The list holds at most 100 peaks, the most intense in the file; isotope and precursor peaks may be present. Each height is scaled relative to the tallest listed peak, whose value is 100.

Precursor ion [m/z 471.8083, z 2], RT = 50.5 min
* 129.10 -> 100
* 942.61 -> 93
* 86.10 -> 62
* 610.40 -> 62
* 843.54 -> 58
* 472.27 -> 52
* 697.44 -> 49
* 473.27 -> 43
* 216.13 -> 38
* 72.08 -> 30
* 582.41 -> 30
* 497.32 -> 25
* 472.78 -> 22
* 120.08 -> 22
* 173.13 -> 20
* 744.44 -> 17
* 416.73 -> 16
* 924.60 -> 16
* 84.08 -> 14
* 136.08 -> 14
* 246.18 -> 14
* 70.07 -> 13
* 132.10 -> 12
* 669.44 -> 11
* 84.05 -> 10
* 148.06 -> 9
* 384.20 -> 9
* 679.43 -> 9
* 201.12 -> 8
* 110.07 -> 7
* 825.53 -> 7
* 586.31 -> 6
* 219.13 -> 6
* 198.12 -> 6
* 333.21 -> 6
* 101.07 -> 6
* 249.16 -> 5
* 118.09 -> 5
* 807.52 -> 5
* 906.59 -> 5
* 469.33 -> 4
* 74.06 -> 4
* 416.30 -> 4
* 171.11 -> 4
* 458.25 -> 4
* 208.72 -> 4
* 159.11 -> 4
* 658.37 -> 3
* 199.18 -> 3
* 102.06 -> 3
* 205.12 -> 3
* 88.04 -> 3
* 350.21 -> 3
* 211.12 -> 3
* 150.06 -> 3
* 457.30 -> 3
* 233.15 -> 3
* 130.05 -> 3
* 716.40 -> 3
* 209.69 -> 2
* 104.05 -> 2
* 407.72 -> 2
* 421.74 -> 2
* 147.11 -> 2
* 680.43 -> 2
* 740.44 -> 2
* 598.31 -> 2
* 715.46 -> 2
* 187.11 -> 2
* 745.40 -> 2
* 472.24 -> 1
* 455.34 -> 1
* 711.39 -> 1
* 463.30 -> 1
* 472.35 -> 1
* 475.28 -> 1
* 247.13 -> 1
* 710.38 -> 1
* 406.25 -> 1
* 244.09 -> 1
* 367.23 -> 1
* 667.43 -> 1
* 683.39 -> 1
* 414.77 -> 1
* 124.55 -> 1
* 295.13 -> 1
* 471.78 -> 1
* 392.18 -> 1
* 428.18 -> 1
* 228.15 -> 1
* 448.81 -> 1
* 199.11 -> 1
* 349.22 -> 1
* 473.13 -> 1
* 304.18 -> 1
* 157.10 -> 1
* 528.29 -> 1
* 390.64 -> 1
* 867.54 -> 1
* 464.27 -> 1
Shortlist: {"ARLGVISKV": "strong"}
PTMs: none
Precursor error: -0.2 ppm
Intensity explained: 41%
Backbone bonds with an ion: 5 of 8
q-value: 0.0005
Protein's organism: Homo sapiens
Measured neutral mass: 941.602 Da
Order taken from the database: A1-R2, L3-V5
Fragment assignments: y1 +V 118.09 | y2 +K 246.18 | y3 +S 333.21 | b2 +AR 228.15 | b5 +LGV 497.32 | b5++ 249.16 | b6 +I 610.40 | b7 +S 697.44 | b7++ 349.22 | b8 +K 825.53 | b2-NH3 211.12 | b7-H2O 679.43 | b8-H2O 807.52 | a5 469.33 | a6 582.41 | a7 669.44 | p-NH3++ 463.30 | p 942.61 | imm. V 72.08 | imm. K-NH3 84.08 | imm. L/I 86.10 | b7-H2O 13C 680.43

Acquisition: The sample was taken from Homo sapiens. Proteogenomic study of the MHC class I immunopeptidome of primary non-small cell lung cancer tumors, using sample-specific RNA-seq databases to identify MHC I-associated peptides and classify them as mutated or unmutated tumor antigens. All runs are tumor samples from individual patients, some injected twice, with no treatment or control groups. Recorded for this sample: material: lung tumor tissue; clinical group: non-small cell lung carcinoma; extract: MHC class I immunoprecipitation (W6/32), eluted peptides. The peptides were not produced by a protease digestion step. Spectrometer: orbitrap.